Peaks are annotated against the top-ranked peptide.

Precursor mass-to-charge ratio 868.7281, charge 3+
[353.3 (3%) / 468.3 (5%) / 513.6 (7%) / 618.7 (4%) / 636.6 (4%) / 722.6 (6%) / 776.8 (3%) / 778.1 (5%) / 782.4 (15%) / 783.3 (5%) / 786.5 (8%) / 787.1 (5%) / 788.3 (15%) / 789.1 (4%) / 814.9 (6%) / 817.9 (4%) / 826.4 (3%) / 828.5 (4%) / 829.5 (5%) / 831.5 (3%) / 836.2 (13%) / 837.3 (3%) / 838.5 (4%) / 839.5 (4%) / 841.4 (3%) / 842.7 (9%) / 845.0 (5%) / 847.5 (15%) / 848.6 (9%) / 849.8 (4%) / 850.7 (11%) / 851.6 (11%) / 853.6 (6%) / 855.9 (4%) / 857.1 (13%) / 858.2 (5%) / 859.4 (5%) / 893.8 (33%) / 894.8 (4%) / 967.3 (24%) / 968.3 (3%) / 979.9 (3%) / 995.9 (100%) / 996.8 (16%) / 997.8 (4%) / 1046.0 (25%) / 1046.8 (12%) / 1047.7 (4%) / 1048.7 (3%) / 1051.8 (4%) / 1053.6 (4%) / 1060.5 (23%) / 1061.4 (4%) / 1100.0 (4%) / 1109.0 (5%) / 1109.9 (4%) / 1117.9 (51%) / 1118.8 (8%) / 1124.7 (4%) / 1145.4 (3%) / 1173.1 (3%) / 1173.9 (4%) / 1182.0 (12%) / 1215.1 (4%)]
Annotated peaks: y18(2+) (995.9), y20(2+) (1117.9), y16(2+) (893.8), y17(2+) (967.3), y19(2+) (1060.5), y21(3+) (788.3), y15(2+) (836.2), y21(2+) (1182.0), y14(2+) (786.5), b3-H2O (353.3)
Peptide candidates:
- ELQDEGFDVQTAGYGLM[Oxidation]STYHAR: 0.99
Modified residues: oxidation on M17; Calculated monoisotopic mass: 2603.1598 Da; Error: +1.0 ppm; Intensity explained: 46%; Backbone bonds with an ion: 8 of 22; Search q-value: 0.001; Measured neutral mass: 2603.162 Da; Stretches of unproven order: E1-L2, Q10-R23

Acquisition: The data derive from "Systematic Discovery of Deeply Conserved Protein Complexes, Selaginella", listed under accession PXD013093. Derived from Selaginella moellendorffii. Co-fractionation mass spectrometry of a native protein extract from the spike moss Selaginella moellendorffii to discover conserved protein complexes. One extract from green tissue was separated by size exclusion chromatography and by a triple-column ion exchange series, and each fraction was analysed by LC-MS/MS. Experimental condition: run type: fraction series; material: green tissue; extract: native protein extract, size exclusion chromatography; fraction: SEC fraction 20. The enzyme used for digestion was trypsin. The mass spectrometer was Orbitrap Fusion Lumos. Fragment masses are of low resolution, good to about 0.5 m/z.